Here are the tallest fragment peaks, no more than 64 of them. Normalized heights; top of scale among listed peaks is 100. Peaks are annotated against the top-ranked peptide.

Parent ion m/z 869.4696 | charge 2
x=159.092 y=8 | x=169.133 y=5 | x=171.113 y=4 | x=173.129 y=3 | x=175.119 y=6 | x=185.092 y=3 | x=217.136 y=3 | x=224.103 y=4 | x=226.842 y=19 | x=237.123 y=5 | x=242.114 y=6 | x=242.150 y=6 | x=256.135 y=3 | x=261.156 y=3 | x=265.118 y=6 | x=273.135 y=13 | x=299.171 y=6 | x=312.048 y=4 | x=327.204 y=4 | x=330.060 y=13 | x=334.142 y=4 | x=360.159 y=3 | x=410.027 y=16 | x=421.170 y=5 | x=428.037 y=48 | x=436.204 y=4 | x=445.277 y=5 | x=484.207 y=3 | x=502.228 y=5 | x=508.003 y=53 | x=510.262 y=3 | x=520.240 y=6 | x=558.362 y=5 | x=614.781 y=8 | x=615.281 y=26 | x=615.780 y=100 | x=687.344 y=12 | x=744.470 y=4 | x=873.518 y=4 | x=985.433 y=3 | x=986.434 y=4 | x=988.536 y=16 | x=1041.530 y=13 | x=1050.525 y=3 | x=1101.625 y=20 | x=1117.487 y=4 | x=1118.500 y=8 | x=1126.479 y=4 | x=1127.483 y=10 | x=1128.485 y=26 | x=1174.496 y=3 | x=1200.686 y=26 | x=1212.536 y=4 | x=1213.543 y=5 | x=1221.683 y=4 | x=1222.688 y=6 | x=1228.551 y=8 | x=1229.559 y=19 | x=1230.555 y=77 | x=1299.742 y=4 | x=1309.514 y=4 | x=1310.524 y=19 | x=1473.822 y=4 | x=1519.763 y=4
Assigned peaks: 237.123 (a2), 265.118 (b2), 334.142 (b3-H2O), 421.170 (b4-H2O), 445.277 (y4), 520.240 (b5-H2O), 558.362 (y5), 744.470 (y7), 873.518 (y8), 988.536 (y9), 1101.625 (y10), 1200.686 (y11), 1299.742 (y12), 1473.822 (y14)
Plausible peptides:
- YTSSVVIDESVIQGIK | 0.99
Modified residues: none | Formula: C77H128N18O27 | Precursor mass error: +2.9 ppm | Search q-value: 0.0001 | From protein: Acetate kinase (ackA, P0A6A5)

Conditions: Species sampled: Escherichia coli. Digested with trypsin. How were the ions fragmented? By HCD.